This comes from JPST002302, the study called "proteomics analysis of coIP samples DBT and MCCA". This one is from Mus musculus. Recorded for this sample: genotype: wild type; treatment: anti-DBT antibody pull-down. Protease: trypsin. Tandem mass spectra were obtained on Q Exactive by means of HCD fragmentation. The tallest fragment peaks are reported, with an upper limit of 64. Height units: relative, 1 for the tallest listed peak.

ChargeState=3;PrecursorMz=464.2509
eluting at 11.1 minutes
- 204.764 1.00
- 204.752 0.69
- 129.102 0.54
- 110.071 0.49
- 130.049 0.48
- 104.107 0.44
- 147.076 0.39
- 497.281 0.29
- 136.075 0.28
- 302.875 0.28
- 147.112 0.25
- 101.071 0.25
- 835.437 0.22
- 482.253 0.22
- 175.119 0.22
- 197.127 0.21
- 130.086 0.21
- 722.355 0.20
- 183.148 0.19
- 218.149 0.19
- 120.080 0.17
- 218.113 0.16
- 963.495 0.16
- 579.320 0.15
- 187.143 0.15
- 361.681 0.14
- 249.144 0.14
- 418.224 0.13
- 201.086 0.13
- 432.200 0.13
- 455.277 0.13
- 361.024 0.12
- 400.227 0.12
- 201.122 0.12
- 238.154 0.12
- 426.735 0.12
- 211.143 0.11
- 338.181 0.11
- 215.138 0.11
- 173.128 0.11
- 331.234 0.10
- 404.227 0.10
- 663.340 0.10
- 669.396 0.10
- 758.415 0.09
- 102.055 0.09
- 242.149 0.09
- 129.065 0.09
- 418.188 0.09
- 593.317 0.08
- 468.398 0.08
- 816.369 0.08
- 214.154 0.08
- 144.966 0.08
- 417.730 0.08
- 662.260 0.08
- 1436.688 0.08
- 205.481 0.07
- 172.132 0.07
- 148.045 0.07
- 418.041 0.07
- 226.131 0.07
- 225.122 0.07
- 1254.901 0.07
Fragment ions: y1 +Q at 147.08 | y2 +A at 218.11 | y6 at 669.40 | b6 at 593.32 | b7 +E at 722.36 | b7(2+) at 361.68 | b8 +I at 835.44 | b8(2+) at 418.22 | b9 +Q at 963.50 | b9(2+) at 482.25 | y1-H2O at 129.07 | y1-NH3 at 130.05 | y2-NH3 at 201.09 | imm(Q) at 101.07 | imm(E) at 102.06 | imm(H) at 110.07
Peptide matches:
1) KGQHAAEIQPLAQ (secure)
Modified residues: none
Calculated mass: 1389.7365 Da
Backbone bonds with an ion: 6 of 12
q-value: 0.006
Species: Mus musculus
Specificity: one end was not made by the enzyme
Stretches of unproven order: K1-A6, P10-L11